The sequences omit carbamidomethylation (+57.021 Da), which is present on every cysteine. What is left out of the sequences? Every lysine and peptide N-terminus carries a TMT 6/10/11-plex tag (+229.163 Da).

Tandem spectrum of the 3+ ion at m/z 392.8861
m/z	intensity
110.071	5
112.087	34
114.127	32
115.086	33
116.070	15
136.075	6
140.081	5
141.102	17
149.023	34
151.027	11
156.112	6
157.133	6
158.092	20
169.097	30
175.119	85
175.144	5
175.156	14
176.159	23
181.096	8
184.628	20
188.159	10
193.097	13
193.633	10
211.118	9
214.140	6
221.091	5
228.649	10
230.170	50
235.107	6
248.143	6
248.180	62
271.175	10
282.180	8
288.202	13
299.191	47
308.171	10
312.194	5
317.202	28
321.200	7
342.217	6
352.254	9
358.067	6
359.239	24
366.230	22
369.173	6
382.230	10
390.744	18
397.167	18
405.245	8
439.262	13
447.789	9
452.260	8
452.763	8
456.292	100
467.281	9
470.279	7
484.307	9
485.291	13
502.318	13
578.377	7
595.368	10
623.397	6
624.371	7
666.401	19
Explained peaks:
175.119,y1 +R
288.202,y2 +L
359.239,y3 +A
456.292,y4 +P
228.649,y4^2
342.217,y6^2 +AR
390.744,y7^2 +P
397.167,b1 +S(ph)
158.092,y1-17
271.175,y2-17
439.262,y4-17
595.368,y5-17
666.401,y6-17
382.230,y7-17^2
467.281,b3-98
312.194,b4-98^2
369.173,a1
282.180,internal PAL
112.087,imm. R-17
230.170,tag ion
Putative IDs:
* S(ph)PARPALR - almost certain, 99%
Mods: phosphorylation on S1 | Chemical formula: C45[13C]4H87N15[15N]O15P | Calculated mass: 1175.6379 Da | Matched intensity: 43% | Protein match: DNA replication factor Cdt1 (CDT1, Q9H211) | Position in protein: 31-38 | Precursor neutral mass: 1175.636 Da

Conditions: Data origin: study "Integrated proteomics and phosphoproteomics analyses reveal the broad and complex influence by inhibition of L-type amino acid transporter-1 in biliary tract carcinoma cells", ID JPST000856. The sample analysed here came from Homo sapiens. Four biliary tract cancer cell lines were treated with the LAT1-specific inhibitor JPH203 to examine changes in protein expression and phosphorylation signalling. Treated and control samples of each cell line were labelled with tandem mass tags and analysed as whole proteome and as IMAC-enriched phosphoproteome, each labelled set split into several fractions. Sample details: strain: KKU-100; material: biliary tract cancer cells; extract: IMAC phosphopeptide enrichment. Cleaved with trypsin. The instrument in this experiment was Q Exactive.